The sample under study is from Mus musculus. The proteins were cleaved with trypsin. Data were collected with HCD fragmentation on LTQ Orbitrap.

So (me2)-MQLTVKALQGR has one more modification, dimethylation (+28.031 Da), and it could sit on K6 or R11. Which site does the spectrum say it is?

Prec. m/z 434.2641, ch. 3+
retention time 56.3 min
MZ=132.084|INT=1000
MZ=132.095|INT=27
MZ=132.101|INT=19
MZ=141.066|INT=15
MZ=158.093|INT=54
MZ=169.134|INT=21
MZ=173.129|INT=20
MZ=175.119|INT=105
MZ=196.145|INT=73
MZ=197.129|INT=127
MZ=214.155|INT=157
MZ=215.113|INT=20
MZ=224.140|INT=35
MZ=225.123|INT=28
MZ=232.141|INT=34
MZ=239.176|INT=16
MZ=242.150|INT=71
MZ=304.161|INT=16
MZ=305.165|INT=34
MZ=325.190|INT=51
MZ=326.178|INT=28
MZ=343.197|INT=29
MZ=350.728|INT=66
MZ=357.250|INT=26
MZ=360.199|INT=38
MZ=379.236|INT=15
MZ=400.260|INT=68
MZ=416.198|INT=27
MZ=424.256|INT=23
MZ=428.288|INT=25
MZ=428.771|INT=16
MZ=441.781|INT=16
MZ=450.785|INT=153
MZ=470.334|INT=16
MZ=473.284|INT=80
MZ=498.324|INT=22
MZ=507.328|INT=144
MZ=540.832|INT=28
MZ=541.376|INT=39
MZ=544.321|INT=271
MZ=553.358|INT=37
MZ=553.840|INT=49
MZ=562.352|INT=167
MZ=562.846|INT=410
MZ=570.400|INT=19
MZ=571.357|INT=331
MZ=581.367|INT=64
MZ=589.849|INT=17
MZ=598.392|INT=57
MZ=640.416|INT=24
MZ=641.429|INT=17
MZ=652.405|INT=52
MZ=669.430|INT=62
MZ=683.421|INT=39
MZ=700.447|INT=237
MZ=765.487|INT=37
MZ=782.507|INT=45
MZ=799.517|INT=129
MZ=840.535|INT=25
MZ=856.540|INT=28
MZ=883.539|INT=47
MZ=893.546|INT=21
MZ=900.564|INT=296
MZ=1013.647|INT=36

The ion evidence from y1+ at 175.119, y4+ at 473.284 and y5+ at 544.321 matches a modified K6 and not a modification on R11. The modification resides on K6; written in full, (me2)-MQLTVK(me2)ALQGR.

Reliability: very likely
Interpreted peaks: 132.084 a1+, 562.846 y10-NH3++, 571.357 y10++, 900.564 y8+, 544.321 y5+, 700.447 y6+, 562.352 y10-H2O++, 214.155 QL-CO internal, 450.785 y8++, 507.328 y9++, 799.517 y7+, 175.119 y1+, 473.284 y4+, 242.150 QL internal, 400.260 y7++, 350.728 y6++, 158.093 y1-NH3+, 325.190 QLT-H2O internal, 883.539 y8-NH3+, 683.421 y6-NH3+, 360.199 y3+, 1013.647 y9+, 232.141 y2+, 343.197 QLT internal, 357.250 TVK(me2) internal, 428.288 TVK(me2)A internal, 498.324 y9-H2O++, 215.113 y2-NH3+, 441.781 y8-H2O++, 470.334 LTVK(me2) internal, 379.236 b6++